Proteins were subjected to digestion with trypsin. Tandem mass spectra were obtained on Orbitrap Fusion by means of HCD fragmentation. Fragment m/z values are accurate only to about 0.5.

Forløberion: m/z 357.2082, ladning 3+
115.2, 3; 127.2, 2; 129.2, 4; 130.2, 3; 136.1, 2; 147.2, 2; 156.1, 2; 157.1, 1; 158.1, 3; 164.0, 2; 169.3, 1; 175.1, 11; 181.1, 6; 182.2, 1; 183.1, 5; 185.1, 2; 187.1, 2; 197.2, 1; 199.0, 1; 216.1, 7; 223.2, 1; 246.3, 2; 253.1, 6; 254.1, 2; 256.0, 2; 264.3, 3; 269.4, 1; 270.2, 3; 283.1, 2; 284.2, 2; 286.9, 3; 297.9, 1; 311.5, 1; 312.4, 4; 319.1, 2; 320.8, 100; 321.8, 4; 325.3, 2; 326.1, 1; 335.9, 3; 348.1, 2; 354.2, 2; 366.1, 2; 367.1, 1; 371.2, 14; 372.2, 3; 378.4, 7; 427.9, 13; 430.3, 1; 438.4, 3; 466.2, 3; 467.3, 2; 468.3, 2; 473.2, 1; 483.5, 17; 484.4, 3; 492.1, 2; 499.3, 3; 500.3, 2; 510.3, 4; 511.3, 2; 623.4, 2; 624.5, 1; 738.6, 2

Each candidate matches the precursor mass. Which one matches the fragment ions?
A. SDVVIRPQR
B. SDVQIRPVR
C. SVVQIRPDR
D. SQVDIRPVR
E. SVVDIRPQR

Answer: D
Ion types: b and y; matched: 3 for A, 6 for B, 3 for C, 9 for D and 4 for E.

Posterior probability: 99%
Matched peaks: 175.1 y1; 216.1 b2; 264.3 y4^2; 320.8 y5^2; 354.2 y3-NH3; 371.2 y3; 372.2 y3 iso1; 378.4 y6^2; 427.9 y7^2